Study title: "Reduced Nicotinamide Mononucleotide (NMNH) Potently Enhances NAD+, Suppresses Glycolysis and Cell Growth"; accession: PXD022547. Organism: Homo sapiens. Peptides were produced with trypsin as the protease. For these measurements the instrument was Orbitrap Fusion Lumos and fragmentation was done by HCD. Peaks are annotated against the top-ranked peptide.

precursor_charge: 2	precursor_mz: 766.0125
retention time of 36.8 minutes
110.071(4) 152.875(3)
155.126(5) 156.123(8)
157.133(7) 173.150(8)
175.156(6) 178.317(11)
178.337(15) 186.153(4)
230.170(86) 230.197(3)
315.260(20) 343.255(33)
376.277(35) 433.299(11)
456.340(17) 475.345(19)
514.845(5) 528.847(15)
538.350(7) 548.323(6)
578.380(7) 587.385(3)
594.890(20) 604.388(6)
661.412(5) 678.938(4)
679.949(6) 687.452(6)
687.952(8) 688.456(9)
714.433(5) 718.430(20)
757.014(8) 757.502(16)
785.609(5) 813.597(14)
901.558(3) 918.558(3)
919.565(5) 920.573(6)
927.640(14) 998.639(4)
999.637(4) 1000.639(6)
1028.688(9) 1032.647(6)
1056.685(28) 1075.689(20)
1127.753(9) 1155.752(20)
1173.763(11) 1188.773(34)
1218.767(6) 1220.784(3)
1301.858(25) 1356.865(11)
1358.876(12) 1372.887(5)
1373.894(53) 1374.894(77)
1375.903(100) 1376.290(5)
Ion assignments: 376.277 y1; 475.345 y2; 604.388 y3; 718.430 y4; 1075.689 y5; 538.350 y5^2; 1188.773 y6; 594.890 y6^2; 343.255 b1; 456.340 b2; 813.597 b3; 927.640 b4; 1056.685 b5; 528.847 b5^2; 1155.752 b6; 578.380 b6^2; 315.260 a1; 785.609 a3; 1028.688 a5; 1127.753 a6; 757.014 p-H2O^2; 757.502 p-NH3^2; 714.433 internal IK(tmt)NE; 230.170 intact tag
Sequences that fit:
- (tmt)-IIK(tmt)NEVK(tmt), secure
PTMs: a TMT 6/10/11-plex tag on the N-terminus, a TMT 6/10/11-plex tag on K3 and a TMT 6/10/11-plex tag on K7; Molecular formula: C62[13C]12H130N13[15N]3O17; Calculated monoisotopic mass: 1530.0113 Da; Protein: Large ribosomal subunit protein eL14 (RPL14, P50914); Location: 122-128; Neutral mass: 1530.010 Da; Residues the ladder does not order: none